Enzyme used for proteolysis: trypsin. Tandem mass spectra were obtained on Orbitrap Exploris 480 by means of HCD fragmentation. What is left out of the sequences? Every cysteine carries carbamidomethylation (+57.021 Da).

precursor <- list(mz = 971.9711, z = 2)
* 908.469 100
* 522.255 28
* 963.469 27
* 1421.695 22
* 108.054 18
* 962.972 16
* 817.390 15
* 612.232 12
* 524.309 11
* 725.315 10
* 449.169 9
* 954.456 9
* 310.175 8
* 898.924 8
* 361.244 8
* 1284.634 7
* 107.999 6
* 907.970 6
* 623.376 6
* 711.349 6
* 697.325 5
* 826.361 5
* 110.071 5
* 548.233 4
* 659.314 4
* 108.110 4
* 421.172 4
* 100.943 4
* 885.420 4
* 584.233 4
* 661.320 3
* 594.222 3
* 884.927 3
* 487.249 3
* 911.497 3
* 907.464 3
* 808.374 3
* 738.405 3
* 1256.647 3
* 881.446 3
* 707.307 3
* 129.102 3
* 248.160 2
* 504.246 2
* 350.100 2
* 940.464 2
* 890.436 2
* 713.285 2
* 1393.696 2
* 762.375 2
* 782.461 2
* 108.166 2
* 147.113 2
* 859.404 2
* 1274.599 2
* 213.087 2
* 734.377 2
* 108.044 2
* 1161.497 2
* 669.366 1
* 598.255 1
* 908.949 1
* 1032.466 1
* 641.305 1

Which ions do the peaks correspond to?
m/z 147.113: y1+
m/z 310.175: y2+
m/z 522.255: y4+
m/z 659.314: y5+
m/z 1032.466: y8+
m/z 1161.497: y9+
m/z 1274.599: y10+
m/z 907.464: y15++
m/z 669.366: b6+
m/z 782.461: b7+
m/z 911.497: b8+
m/z 1284.634: b11+
m/z 1421.695: b12+
m/z 711.349: b12++
m/z 817.390: b14++
m/z 898.924: b15++
m/z 129.102: y1-H2O+
m/z 504.246: y4-H2O+
m/z 641.305: y5-H2O+
m/z 808.374: b14-H2O++
m/z 1256.647: a11+
m/z 1393.696: a12+
m/z 962.972: prec-H2O++
m/z 963.469: prec-NH3++
m/z 110.071: imm(H)
m/z 907.970: y15++ M+1

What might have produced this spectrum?
* ERAQAIIENCVHPDYK, 0.99

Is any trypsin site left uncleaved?
Missed cleavages: 1; C-terminal to R2.

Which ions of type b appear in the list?
b6, b7, b8, b11, b12, b14 and b15.